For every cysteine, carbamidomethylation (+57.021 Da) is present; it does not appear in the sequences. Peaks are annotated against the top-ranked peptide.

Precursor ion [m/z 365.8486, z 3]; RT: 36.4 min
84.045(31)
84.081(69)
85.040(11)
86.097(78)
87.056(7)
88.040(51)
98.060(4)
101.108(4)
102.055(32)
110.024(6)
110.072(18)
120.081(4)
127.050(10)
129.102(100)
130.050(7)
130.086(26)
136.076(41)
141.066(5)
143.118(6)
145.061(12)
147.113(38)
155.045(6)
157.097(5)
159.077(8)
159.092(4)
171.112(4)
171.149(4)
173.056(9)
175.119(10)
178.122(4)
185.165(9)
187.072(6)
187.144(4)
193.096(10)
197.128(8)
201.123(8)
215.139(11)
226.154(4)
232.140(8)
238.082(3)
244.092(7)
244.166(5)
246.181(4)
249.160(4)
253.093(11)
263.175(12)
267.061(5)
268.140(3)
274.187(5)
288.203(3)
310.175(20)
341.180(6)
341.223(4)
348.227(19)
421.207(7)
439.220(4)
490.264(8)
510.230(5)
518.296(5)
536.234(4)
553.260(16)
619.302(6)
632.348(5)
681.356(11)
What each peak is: y1 = 147.11, y2 = 310.18, y3 = 439.22, y4 = 553.26, y5 = 681.36, y5 2+ = 341.18, b2 = 173.06, y1-H2O = 129.10, y1-NH3 = 130.09, y3-H2O = 421.21, y4-NH3 = 536.23, b2-H2O = 155.05, a1 = 88.04, a2 = 145.06, E-H2O immonium = 84.05, K-NH3 immonium = 84.08, L/I immonium = 86.10, N immonium = 87.06, K immonium = 101.11, E immonium = 102.06, Y immonium = 136.08
Assignment: DGEIKNEYK
Confidence: 0.99
PTMs: none
Molecular formula: C47H74N12O18
Theoretical neutral mass: 1094.5244 Da
Precursor error: -0.4 ppm
Share of listed intensity explained: 66%

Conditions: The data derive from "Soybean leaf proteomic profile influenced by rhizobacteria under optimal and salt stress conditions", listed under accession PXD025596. Organism: Glycine max. Sample conditions: material: leaf; setting: growth chamber, vermiculite; time: 28 days after planting. The proteins were cleaved with trypsin. Acquisition was done on Q Exactive HF.